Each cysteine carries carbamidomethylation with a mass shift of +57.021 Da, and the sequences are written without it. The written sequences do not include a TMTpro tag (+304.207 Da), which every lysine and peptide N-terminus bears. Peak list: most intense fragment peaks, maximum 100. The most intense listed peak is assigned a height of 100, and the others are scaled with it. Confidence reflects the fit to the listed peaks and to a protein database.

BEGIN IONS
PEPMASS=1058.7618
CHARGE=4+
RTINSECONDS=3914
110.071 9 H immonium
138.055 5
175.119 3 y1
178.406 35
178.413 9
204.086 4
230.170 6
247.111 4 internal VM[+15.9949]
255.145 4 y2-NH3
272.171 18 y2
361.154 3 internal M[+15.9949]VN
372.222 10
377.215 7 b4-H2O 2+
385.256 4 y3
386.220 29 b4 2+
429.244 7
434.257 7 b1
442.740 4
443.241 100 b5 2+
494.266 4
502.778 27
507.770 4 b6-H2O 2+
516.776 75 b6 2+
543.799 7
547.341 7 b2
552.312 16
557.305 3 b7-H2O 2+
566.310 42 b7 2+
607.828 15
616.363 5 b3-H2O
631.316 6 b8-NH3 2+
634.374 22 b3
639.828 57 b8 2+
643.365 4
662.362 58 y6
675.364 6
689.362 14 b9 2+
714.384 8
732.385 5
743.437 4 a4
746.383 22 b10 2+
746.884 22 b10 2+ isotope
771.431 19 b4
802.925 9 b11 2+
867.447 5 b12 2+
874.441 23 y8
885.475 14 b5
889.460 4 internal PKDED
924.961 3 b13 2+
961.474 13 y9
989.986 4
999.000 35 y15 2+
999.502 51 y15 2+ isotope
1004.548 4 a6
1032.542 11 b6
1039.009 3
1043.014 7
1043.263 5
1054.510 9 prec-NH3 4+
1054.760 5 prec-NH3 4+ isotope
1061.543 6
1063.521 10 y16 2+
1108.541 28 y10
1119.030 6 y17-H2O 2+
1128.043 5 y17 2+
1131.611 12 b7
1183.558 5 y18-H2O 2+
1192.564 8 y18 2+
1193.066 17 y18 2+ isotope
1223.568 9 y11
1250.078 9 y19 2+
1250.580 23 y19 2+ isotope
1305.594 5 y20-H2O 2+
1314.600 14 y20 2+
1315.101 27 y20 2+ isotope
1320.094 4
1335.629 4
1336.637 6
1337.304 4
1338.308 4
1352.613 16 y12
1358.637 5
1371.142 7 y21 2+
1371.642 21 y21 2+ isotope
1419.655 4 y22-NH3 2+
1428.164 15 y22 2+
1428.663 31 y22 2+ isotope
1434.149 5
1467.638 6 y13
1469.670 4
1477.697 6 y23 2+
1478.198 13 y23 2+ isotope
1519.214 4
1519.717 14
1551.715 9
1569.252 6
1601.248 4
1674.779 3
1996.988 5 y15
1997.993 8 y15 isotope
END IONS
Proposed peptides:
  ELSHNFVM[+15.9949]VNLEDEEEPKDEDFSPDGGYIPR - 0.99
Molecular formula: C173[13C]14H281N41[15N]4O64S
Theoretical neutral mass: 4231.0189 Da
Matched intensity: 79%
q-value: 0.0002
Protein: Thioredoxin domain-containing protein 12 (TXNDC12, O95881)
Taxon: Homo sapiens
Measured neutral mass: 4231.018 Da
Peptide ends: one end was not made by the enzyme

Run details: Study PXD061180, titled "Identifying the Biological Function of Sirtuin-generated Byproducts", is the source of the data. The biological material was derived from Homo sapiens. The proteins were cleaved with trypsin. Acquisition: HCD on Orbitrap Fusion Lumos.